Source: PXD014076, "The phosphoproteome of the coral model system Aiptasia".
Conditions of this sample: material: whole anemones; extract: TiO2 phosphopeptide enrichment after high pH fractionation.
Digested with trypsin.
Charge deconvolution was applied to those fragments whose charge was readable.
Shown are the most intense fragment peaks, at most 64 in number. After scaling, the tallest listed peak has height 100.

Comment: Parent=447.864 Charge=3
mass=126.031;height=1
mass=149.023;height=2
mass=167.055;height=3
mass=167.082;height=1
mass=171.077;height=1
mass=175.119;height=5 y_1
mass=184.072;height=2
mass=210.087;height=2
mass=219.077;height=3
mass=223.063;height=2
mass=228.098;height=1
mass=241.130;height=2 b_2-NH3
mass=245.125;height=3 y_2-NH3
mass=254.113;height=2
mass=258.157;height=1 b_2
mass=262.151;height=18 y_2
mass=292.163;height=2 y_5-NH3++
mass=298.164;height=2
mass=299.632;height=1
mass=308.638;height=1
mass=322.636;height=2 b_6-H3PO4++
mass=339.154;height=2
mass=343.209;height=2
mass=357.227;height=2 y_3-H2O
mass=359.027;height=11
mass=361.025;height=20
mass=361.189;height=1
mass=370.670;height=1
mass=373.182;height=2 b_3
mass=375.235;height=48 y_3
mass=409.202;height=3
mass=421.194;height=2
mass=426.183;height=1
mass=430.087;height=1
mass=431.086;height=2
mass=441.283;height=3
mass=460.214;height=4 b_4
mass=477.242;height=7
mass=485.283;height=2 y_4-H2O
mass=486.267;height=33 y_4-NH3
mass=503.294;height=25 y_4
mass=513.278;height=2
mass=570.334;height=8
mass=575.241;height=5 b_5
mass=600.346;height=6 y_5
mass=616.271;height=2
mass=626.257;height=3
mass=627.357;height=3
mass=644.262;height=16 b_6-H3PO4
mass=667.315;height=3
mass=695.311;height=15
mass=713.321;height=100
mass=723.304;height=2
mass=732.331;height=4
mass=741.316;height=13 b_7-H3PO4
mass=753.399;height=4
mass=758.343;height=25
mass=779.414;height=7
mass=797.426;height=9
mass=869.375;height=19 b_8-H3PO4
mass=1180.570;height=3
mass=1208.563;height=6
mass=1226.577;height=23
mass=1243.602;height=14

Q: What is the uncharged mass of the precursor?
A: 1340.570 Da, which is the difference m/z − 1.00728 multiplied by 3.

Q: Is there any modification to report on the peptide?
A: Yep: phosphorylation on S6.

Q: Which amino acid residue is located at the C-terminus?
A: R = arginine.

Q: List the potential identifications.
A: {"TRDSDS(ph)PQLSR": "99%"}